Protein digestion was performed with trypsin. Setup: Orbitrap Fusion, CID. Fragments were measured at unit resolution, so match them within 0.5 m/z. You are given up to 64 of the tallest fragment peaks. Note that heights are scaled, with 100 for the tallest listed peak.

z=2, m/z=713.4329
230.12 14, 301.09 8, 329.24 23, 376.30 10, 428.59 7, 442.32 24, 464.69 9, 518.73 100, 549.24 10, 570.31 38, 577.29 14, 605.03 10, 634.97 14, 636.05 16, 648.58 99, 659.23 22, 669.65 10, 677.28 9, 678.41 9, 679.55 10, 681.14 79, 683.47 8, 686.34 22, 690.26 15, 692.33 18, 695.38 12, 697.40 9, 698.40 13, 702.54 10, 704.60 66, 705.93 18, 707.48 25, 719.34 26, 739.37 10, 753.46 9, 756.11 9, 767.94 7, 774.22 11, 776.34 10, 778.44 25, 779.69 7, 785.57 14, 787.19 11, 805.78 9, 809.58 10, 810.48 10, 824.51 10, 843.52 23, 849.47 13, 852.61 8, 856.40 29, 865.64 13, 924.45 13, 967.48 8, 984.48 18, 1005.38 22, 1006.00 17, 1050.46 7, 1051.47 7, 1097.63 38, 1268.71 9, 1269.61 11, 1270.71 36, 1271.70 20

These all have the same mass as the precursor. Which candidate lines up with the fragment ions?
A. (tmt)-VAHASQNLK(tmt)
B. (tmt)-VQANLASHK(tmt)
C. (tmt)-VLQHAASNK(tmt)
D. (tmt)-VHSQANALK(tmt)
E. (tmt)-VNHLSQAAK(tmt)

(C)

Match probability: 99%
Fragment matches: 329.24: b1; 376.30: y1; 428.59: y6^2; 442.32: b2; 570.31: b3; 577.29: y3; 648.58: y4; 704.60: prec-H2O^2; 707.48: b4; 719.34: y5; 778.44: b5; 849.47: b6; 856.40: y6; 967.48: y7-NH3; 984.48: y7; 1050.46: b8; 1097.63: y8